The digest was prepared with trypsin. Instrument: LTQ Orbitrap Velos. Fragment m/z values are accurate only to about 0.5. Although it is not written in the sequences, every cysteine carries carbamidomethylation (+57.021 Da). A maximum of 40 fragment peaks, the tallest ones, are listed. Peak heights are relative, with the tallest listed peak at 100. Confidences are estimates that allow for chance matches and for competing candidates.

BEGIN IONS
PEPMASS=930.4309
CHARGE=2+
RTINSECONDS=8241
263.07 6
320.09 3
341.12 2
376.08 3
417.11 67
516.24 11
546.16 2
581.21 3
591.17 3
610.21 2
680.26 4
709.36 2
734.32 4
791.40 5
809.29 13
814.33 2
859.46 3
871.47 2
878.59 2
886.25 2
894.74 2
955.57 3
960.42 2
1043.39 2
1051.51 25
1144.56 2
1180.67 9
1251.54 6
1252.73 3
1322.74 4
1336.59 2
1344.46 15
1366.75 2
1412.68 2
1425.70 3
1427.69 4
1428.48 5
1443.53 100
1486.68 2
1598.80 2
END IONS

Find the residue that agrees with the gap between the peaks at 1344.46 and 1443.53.
Gap of 99.07 observed, consistent with residue mass 99.07 for valine (V).

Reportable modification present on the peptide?
No, nothing to report.

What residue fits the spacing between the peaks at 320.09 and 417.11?
Subtraction gives 97.02, which matches the residue mass of proline (P) (97.05).

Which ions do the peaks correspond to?
263.07 y2 | 320.09 y3 | 417.11 y4 | 516.24 y5 | 581.21 a6 | 591.17 b6-H2O | 680.26 b7 | 734.32 y14-H2O++ | 809.29 b8 | 1043.39 b10 | 1051.51 y10 | 1180.67 y11 | 1251.54 y12 | 1252.73 y12 M+1 | 1322.74 y13 | 1344.46 b13 | 1425.70 b14-H2O | 1443.53 b14

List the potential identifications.
DGSDYAAEPHTTVVPGPF
Reliability: 99%

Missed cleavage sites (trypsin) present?
There are none.

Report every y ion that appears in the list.
y2, y3, y4, y5, y10, y11, y12 and y13.

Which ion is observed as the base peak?
It is b14 at m/z 1443.53: the first 14 residues (DGSDYAAEPHTTVV), charge 1+.